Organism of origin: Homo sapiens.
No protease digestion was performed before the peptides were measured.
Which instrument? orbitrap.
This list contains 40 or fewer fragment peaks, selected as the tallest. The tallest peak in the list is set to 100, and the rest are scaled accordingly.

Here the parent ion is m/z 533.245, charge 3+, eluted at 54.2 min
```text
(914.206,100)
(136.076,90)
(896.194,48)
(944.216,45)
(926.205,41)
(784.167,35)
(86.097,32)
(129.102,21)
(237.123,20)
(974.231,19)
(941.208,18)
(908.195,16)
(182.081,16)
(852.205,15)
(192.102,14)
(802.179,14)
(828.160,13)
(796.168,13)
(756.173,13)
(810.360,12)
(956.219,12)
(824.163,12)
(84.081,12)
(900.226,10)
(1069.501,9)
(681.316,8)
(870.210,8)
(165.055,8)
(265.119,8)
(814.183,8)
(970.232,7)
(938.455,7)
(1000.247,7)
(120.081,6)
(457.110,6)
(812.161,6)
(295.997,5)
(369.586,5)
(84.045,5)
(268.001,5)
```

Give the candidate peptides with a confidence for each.
YTTYMKEEVDRY
Match confidence: 99%

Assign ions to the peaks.
imm(E-H2O) 84.045 | imm(K-NH3) 84.081 | imm(Y) 136.076 | y_1 182.081 | a_2 237.123 | b_2 265.119 | y_5 681.316 | y_6 810.360 | y_7 938.455 | y_8 1069.501

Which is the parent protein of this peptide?
Acetyl-CoA carboxylase 1 (ACACA, Q13085), residues 723 to 734.

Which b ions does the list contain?
b2.

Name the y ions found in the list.
y1, y5, y6, y7 and y8.

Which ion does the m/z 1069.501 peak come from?
m/z 1069.501: y_8, the last 8 residues (MKEEVDRY), charge 1+.